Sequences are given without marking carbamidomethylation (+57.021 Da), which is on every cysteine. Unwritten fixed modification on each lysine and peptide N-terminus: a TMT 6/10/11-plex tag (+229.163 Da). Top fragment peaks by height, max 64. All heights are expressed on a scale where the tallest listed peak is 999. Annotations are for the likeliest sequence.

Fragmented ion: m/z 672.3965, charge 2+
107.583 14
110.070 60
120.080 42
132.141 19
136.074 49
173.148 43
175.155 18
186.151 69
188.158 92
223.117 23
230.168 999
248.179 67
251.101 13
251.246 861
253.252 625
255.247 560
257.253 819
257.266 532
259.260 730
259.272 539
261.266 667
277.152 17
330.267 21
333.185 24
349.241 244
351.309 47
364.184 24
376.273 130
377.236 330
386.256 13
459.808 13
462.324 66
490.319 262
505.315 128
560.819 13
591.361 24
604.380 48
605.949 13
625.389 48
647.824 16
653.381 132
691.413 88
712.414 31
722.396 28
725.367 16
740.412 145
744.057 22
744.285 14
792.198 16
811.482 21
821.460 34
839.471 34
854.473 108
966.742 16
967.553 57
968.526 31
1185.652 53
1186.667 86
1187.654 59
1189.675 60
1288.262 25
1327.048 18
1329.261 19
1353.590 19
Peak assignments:
230.168,tag ion
377.236,b_1
490.319,b_2
349.241,a_1
740.412,b_4
653.381,b_3
376.273,y_1
505.315,y_2
854.473,y_5
691.413,y_4
462.324,a_2
967.553,y_6
136.074,Imm-Y
604.380,y_3
625.389,a_3
120.080,Imm-F
968.526,b_6
712.414,a_4
722.396,b_4-H2O
364.184,int. LYS
Interpretation: FLYSVEK - confident
Calculated monoisotopic mass: 1342.7902 Da
Precursor error: -8.8 ppm
Share of listed intensity explained: 32%
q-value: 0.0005
Source protein: C-1-tetrahydrofolate synthase, cytoplasmic (MGAL_10B025990, A0A8B6GBK5)
Protein positions: 812-818
Measured neutral mass: 1342.778 Da
Stretches of unproven order: none

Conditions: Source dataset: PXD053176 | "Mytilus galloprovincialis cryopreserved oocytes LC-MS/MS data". Taxonomy: Mytilus galloprovincialis. The digesting enzyme was trypsin. Measured on LTQ Orbitrap Elite.